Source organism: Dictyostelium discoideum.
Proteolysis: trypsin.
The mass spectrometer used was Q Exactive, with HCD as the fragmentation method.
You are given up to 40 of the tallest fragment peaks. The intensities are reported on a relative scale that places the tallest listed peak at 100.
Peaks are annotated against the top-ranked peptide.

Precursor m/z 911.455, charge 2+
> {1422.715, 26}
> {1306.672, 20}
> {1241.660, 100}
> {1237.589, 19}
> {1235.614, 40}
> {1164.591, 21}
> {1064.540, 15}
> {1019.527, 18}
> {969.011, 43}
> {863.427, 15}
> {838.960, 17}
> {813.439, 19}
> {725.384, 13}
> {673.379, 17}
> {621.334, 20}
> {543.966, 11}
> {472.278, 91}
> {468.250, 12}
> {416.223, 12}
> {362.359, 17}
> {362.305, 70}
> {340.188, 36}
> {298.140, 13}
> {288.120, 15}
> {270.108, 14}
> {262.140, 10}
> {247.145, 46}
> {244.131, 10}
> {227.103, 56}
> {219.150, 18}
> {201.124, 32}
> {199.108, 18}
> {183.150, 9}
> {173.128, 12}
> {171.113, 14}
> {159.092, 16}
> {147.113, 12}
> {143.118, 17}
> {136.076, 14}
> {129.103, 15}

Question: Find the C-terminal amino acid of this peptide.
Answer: Lysine [K].

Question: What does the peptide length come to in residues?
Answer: Peptide length = 17 residues.

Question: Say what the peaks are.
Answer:
y1	147.113
y2	262.140
y4	472.278
y7	863.427
y10	1164.591
y12	1306.672
b3	288.120
y1-H2O	129.103
y2-H2O	244.131
b3-H2O	270.108
immonium Y	136.076

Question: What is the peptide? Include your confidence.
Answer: ESAIDAATSLNNYPLDK
Probability correct: 99%

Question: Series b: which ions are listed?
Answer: b3.

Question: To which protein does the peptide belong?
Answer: Eukaryotic translation initiation factor 3 subunit B (eif3B, Q54QW1), residues 89 to 105.